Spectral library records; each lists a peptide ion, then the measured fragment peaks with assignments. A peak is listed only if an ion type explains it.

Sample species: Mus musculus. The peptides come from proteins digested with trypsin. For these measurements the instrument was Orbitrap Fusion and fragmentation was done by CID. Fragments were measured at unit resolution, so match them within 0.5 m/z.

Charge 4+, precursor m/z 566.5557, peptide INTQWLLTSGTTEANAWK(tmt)
* [281.91, 13] y2 2+
* [376.44, 74] y1
* [377.40, 13] y1 M+1
* [520.68, 13] b9-H2O 2+
* [558.09, 100] b10 2+
* [562.53, 24] y2
* [563.49, 4] y2 M+1
* [604.10, 13] y9 2+
* [633.58, 4] y3
* [643.43, 3] b5
* [647.65, 9] y10 2+
* [698.11, 11] y11 2+
* [754.67, 4] y12 2+
* [756.55, 8] b6
* [757.54, 4] b6 M+1
* [807.19, 18] b15-H2O 2+
* [842.75, 28] b16-H2O 2+
* [851.77, 10] b16 2+
* [869.57, 6] b7
* [870.63, 3] b7 M+1
Assignment confidence: 99%